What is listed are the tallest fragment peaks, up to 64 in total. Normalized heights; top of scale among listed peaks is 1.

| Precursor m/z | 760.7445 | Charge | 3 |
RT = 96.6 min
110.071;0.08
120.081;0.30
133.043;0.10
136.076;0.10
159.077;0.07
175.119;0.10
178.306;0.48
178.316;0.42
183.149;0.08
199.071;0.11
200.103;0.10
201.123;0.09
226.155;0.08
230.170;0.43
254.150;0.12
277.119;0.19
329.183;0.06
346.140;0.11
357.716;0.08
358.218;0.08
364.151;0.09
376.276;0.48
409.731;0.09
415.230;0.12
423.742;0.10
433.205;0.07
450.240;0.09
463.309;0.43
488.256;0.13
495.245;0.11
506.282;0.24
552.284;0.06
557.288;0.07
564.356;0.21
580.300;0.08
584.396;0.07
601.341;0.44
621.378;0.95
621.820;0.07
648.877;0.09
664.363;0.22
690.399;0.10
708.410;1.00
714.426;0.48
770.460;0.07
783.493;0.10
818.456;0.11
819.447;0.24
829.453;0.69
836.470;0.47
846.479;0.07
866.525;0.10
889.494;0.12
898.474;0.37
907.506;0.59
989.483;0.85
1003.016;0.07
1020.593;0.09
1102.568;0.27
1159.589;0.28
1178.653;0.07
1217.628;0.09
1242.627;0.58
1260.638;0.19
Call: [+229.1629]-EELIDC[+57.0215]LGTIAQSGTSK[+229.1629]
Estimated confidence: near certain, 99%
PTMs: a TMT 6/10/11-plex tag on the N-terminus, carbamidomethylation on C6 and a TMT 6/10/11-plex tag on K17 | Theoretical neutral mass: 2279.2085 Da | Share of listed intensity explained: 66% | Backbone bonds with an ion: 15 of 16 | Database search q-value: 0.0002 | Measured neutral mass: 2279.212 Da | Order not fixed by the main ion series: E1-E2
Peak annotations:
ion	m/z
y1	376.276
y2	463.309
y3	564.356
y4	621.378
y5	708.410
y6	836.470
y7	907.506
y8	1020.593
y10	1178.653
b2	488.256
b3	601.341
b4	714.426
b5	829.453
b6	989.483
b7	1102.568
b8	1159.589
b9	1260.638
y5-H2O	690.399
y6-H2O	818.456
y6-NH3	819.447
y6-H2O(2+)	409.731
y7-H2O	889.494
b9-H2O	1242.627
int(GT)	159.077
int(AQ)	200.103
imm. C(cam)	133.043
whole tag	230.170

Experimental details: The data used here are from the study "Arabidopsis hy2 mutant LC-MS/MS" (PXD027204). organism=Arabidopsis thaliana. Sample conditions: strain: Col-4; material: seedlings; genotype: wild type; medium: half-strength Murashige and Skoog, 1% sucrose, agar; fraction: 5. Peptides were generated by digestion with trypsin. The instrument in this experiment was Orbitrap Fusion Lumos; ions were fragmented by HCD.